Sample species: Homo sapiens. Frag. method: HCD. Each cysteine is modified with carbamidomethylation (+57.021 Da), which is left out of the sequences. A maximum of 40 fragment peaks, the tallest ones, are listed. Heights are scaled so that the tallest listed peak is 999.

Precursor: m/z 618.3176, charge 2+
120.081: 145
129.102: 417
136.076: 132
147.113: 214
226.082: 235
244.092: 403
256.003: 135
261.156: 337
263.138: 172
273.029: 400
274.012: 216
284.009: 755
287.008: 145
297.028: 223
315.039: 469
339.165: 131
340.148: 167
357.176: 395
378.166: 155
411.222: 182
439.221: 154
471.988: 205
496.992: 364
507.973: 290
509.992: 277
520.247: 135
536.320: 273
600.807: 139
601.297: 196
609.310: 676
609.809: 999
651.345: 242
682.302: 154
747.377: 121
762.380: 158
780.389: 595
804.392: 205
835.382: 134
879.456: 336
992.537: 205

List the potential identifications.
QDLVEDFKNK
Confidence: 99%

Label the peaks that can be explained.
imm. F (120.081), y1-H2O (129.102), y1 (147.113), b2-H2O (226.082), b2 (244.092), y2 (261.156), b3-H2O (339.165), b3-NH3 (340.148), b3 (357.176), b4-NH3 (439.221), y4 (536.320), parent-H2O^2 (609.310), parent-NH3^2 (609.809), y5 (651.345), b6-H2O (682.302), y6-H2O (762.380), y6 (780.389), y7 (879.456), y8 (992.537)

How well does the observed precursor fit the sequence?
Theory gives m/z 618.3170; the error is then +1.0 ppm.

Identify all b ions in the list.
b2 and b3.

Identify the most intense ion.
The annotation at m/z 609.809 is parent-NH3^2, which stands for the whole peptide after loss of ammonia.